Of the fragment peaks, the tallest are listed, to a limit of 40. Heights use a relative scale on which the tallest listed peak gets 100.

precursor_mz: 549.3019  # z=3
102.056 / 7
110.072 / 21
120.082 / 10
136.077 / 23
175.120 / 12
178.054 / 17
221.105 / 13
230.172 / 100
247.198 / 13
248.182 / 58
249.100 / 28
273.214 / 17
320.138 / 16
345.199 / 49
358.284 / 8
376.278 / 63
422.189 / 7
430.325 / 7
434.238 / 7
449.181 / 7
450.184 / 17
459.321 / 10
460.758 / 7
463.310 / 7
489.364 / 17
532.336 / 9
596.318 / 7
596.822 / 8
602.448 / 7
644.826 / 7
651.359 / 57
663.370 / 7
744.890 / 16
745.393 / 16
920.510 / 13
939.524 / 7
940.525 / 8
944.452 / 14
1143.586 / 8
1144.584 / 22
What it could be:
1) (tmt)-DPNGLPPEAQK(tmt) with a sodium ion in place of a proton (+21.982 Da) (unlocalised): speculative, 30%
Measured neutral mass: 1644.884 Da
Fragment ions: y(1) +K(tmt) 376.278 | y(6)++ 460.758 | y(10)++ 651.359 | b(1) +(tmt)-D 345.199 | b(7) 920.510 | cleaved tag 230.172

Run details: Species listed for the study: Homo sapiens and Rattus norvegicus. Digestion of the proteins employed trypsin. Recorded with HCD fragmentation (instrument: Orbitrap Fusion Lumos).